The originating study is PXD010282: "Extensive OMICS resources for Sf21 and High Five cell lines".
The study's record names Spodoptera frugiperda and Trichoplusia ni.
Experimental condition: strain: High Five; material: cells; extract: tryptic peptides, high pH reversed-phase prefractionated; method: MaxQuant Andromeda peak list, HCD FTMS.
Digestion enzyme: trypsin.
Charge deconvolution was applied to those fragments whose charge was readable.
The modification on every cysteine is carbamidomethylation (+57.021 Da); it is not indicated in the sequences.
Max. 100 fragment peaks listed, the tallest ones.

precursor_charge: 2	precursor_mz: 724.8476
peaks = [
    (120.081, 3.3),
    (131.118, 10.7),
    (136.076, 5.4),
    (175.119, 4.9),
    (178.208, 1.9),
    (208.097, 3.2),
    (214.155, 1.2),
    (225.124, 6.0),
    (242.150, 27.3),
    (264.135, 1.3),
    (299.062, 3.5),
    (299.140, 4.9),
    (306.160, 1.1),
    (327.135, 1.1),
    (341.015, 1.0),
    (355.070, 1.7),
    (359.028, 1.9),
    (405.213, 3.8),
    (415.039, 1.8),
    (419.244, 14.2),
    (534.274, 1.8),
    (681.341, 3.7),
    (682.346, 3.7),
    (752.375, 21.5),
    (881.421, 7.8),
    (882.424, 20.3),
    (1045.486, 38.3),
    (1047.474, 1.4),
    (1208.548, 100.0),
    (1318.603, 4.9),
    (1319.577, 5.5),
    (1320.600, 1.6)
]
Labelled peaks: 175.119 (y1), 306.160 (y2), 419.244 (y3), 534.274 (y4), 681.341 (y5), 752.375 (y6), 881.421 (y7), 242.150 (b2), 405.213 (b3), 225.124 (b2-NH3), 214.155 (a2), 120.081 (imm. F), 136.076 (imm. Y)
Hits:
1. LQYYEAFDLMR (high)
Modifications: none
Formula: C67H97N15O19S
Monoisotopic mass: 1447.6806 Da
Intensity explained: 33%
Cleavages seen: 9 of 10
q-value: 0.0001
Species: Trichoplusia ni
Residues whose order the peaks leave open: L1-Q2